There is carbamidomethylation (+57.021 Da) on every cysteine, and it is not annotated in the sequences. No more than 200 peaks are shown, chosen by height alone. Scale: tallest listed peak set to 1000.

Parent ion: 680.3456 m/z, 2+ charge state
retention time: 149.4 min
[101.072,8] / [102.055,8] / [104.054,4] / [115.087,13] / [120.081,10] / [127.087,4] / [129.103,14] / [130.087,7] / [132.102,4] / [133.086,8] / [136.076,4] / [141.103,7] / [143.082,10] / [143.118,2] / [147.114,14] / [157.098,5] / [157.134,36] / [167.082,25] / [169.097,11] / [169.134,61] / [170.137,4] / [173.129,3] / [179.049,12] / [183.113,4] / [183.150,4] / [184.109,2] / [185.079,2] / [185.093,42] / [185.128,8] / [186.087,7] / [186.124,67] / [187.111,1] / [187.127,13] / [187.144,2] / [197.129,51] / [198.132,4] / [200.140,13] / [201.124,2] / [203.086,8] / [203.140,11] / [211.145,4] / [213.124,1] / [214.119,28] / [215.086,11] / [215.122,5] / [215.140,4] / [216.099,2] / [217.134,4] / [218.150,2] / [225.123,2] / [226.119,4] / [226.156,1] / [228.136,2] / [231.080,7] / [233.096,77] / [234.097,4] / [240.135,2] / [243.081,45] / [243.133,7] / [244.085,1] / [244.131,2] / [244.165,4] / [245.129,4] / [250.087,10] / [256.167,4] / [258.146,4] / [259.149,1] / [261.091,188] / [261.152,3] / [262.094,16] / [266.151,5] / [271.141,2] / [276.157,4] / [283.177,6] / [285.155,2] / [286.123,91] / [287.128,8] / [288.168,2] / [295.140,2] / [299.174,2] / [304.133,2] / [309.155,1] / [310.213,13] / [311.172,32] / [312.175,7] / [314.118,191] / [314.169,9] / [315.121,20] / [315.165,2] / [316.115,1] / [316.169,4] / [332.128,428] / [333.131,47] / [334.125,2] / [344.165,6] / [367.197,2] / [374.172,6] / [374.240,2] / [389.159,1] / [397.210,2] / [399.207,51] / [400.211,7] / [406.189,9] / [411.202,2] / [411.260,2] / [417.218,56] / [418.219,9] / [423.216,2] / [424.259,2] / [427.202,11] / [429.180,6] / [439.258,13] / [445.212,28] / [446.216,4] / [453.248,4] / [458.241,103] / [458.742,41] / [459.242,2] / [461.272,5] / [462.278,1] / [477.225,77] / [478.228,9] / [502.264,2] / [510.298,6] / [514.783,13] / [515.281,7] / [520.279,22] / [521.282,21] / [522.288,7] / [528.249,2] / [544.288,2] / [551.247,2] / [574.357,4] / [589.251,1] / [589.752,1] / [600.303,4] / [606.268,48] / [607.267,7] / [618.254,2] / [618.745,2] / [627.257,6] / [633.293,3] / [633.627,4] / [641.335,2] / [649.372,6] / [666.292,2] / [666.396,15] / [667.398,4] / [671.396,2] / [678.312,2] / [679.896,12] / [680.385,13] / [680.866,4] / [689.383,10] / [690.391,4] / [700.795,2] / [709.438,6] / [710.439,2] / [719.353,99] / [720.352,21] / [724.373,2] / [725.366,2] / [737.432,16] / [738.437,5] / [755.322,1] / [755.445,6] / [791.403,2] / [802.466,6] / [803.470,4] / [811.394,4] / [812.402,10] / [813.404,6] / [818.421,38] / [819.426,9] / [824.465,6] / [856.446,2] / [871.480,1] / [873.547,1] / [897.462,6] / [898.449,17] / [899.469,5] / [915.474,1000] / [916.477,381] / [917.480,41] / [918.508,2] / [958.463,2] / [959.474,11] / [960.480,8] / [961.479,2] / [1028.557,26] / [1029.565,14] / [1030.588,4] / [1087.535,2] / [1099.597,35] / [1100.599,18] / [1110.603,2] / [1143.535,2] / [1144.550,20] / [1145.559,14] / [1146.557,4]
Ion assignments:
102.055 a1
104.054 imm M
157.134 int. AI-28
169.134 int. PV-28
170.137 int. PV-28 iso1
179.049 y1
183.150 int. IP-28
185.128 int. AI
197.129 int. PV
198.132 int. PV iso1
203.086 int. MA
211.145 int. IP
215.140 int. LE-28
225.123 int. LE-18
233.096 a2
234.097 a2 iso1
243.081 b2-18
243.133 int. LE
244.085 b2-18 iso1
250.087 y2
261.091 b2
262.094 b2 iso1
304.133 a3
310.213 int. IPV
314.118 b3-18
314.169 int. LEA
315.121 b3-18 iso1
316.169 int. MAI
332.128 b3
333.131 b3 iso1
389.159 y3-17
406.189 y3
417.218 a4
418.219 a4 iso1
427.202 b4-18
439.258 int. PVLE
445.212 b4
446.216 b4 iso1
458.241 y8^2
458.742 y8^2 iso1
459.242 y8^2 iso2
477.225 y4
478.228 y4 iso1
514.783 y9^2
515.281 y9^2 iso1
606.268 y5
607.267 y5 iso1
641.335 b6
666.396 int. PVLEAR
667.398 int. PVLEAR iso1
719.353 y6
720.352 y6 iso1
818.421 y7
819.426 y7 iso1
897.462 y8-18
898.449 y8-17
915.474 y8
916.477 y8 iso1
917.480 y8 iso2
1028.557 y9
1029.565 y9 iso1
1099.597 y10
1100.599 y10 iso1
1110.603 b10
Candidates, best first:
* EMAIPVLEARAC (confidence 99%)
PTMs: only the fixed ones | Elemental formula: C57H98N16O18S2 | Theoretical neutral mass: 1358.6686 Da | Precursor mass error: +5.9 ppm | Share of listed intensity explained: 78% | Bond coverage: 10 of 11 | Source protein: Delta-1-pyrroline-5-carboxylate synthase (ALDH18A1, P54886) | Precursor neutral mass: 1358.677 Da | Residues whose order the peaks leave open: E1-M2

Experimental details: The sample analysed here came from Homo sapiens. Recorded for this sample: material: colorectal tissue, microdissected cells (FFPE); clinical group: cancer. Spectra were acquired by HCD fragmentation.